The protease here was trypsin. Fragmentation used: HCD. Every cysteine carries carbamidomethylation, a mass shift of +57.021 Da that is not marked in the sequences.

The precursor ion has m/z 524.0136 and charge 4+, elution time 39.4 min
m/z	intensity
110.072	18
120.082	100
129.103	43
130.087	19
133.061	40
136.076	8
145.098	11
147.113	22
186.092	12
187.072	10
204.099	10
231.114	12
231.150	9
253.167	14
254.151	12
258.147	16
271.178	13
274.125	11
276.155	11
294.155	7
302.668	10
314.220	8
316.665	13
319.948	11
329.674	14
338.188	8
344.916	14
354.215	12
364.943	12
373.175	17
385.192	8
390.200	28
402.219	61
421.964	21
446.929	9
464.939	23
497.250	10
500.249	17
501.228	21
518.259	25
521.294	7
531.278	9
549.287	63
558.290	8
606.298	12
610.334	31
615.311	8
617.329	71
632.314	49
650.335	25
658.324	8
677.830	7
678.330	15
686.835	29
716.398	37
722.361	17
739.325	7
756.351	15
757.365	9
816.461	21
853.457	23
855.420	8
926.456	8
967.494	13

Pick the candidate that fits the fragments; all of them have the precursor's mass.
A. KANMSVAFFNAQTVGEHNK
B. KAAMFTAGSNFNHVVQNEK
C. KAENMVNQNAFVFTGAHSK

B; KAAMFTAGSNFNHVVQNEK.

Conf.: confident, 99%
Peak annotations:
120.082: Imm-F
617.329: y5
549.287: b5
402.219: b4
129.103: y1-H2O
716.398: y6
686.835: y12²⁺
390.200: y3
650.335: b6
518.259: y4
853.457: y7
147.113: y1
501.228: y4-NH3
130.087: y1-NH3
110.072: Imm-H
373.175: y3-NH3
500.249: y4-H2O
722.361: y13²⁺
258.147: y2-H2O
253.167: b3-H2O
316.665: b6-H2O²⁺
271.178: b3
967.494: y8
254.151: b3-NH3
606.298: y10-NH3²⁺
274.125: internal AAM
276.155: y2
531.278: b5-H2O
658.324: y11²⁺
385.192: b4-NH3
521.294: a5
677.830: y12-H2O²⁺